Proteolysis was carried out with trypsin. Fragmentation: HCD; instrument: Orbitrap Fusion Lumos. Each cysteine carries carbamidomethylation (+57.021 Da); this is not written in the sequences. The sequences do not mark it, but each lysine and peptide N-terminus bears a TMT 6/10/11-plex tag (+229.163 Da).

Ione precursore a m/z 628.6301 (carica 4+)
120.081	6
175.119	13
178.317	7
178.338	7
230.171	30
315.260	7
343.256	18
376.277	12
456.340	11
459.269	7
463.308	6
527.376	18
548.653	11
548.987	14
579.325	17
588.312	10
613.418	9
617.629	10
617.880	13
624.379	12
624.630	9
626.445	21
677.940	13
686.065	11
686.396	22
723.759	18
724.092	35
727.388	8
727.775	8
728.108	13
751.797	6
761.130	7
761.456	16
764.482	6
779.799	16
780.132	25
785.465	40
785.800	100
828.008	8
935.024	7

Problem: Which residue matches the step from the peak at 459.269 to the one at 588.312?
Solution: The match is glutamate (E): gap 129.043, residue mass 129.043.

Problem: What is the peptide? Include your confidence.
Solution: LIAVLEKETAQLREQVGR
Match confidence: firm, 99%

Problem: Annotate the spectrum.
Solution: 175.119 (y1) | 230.171 (cleaved tag) | 315.260 (a1) | 343.256 (b1) | 456.340 (b2) | 459.269 (y4) | 527.376 (b3) | 548.653 (y12^3) | 548.987 (y12^3+i) | 579.325 (y10^2) | 588.312 (y5) | 613.418 (b7^2) | 624.379 (p-17^4) | 624.630 (p-17^4+i) | 626.445 (b4) | 677.940 (b8^2) | 686.065 (y16^3) | 686.396 (y16^3+i) | 723.759 (y17^3) | 724.092 (y17^3+i) | 727.388 (y6-17) | 727.775 (b15^3) | 728.108 (b15^3+i) | 779.799 (b17^3) | 780.132 (b17^3+i) | 828.008 (b11^2) | 935.024 (y14-17^2)

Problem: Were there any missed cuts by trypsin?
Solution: 2 missed: after K7 and R13.

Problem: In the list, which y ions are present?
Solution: y1, y4, y5, y10, y12, y16 and y17.

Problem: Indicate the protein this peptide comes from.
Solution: Tax1-binding protein 1 (TAX1BP1, Q86VP1), residues 167 to 184.

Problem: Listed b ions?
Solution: b1, b2, b3, b4, b7, b8, b11, b15 and b17.